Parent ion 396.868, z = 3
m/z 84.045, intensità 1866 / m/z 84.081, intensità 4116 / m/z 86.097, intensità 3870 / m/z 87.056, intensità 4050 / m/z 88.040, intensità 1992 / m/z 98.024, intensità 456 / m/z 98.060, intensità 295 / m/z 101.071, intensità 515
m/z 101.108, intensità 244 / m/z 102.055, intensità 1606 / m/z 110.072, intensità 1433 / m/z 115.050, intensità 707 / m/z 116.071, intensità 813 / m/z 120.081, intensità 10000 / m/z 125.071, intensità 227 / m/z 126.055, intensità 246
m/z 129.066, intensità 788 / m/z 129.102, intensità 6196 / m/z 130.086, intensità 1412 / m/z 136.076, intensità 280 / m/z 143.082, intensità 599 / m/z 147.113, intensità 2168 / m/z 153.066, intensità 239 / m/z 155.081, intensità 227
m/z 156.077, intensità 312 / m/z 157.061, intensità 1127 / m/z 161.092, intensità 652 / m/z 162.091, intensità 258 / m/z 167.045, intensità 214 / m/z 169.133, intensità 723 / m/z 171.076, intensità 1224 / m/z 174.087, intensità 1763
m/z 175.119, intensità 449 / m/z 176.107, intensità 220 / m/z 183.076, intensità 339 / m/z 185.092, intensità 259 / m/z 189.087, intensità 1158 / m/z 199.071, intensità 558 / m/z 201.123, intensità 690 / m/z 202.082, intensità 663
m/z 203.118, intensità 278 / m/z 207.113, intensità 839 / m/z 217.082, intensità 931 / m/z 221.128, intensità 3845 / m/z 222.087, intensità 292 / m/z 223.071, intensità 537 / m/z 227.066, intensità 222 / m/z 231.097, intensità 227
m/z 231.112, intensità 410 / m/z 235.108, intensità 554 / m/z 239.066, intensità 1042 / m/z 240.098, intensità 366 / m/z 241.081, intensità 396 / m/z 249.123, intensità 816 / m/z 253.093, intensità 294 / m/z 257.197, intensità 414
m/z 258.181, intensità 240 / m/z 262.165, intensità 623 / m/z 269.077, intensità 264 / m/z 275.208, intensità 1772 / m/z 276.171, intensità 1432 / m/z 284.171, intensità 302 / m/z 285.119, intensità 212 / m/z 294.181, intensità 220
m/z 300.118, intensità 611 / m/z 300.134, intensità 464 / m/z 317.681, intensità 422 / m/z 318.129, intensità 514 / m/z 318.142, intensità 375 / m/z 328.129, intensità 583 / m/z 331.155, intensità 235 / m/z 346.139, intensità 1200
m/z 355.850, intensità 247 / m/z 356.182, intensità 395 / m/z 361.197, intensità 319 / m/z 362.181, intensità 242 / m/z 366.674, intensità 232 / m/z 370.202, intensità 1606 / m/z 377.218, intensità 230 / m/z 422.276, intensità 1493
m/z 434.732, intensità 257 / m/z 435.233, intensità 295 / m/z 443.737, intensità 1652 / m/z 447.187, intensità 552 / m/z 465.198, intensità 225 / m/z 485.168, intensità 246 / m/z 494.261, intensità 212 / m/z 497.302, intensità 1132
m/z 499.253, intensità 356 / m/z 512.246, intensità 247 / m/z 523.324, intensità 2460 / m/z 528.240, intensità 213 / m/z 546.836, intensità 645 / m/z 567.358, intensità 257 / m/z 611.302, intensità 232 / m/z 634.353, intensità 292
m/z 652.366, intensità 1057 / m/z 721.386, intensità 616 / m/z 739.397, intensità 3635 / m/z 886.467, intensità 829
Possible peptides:
- NSTFSETFKK: firm, 99%
Mods: none | Monoisotopic mass: 1187.5823 Da | Explained intensity: 56% | Order taken from the database: N1-S2
Annotated peaks: 120.081 (imm. F) | 129.102 (y(1)-H2O+) | 84.081 (imm. K-NH3) | 87.056 (a(1)+) | 739.397 (y(6)+) | 523.324 (y(4)+) | 147.113 (y(1)+) | 84.045 (imm. E-H2O) | 275.208 (y(2)+) | 174.087 (a(2)+) | 443.737 (y(7)++) | 102.055 (imm. E) | 370.202 (y(6)++) | 422.276 (y(3)+) | 130.086 (y(1)-NH3+) | 652.366 (y(5)+) | 886.467 (y(7)+) | 202.082 (b(2)+) | 262.165 (y(4)++) | 721.386 (y(6)-H2O+) | 300.118 (int SET-H2O) | 318.129 (int SET) | 317.681 (y(5)-H2O++) | 257.197 (y(2)-H2O+) | 361.197 (y(6)-H2O++) | 634.353 (y(5)-H2O+) | 434.732 (y(7)-H2O++) | 101.108 (imm. K) | 258.181 (y(2)-NH3+) | 377.218 (int TFK) | 465.198 (int TFSE) | 285.119 (b(3)-H2O+) | 494.261 (y(8)++)

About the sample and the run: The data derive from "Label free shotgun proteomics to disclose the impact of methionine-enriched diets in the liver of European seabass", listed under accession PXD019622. The sample derives from Dicentrarchus labrax. Sample details: material: liver; time: 85 days of feeding. enzyme=trypsin. These spectra were measured on Q Exactive.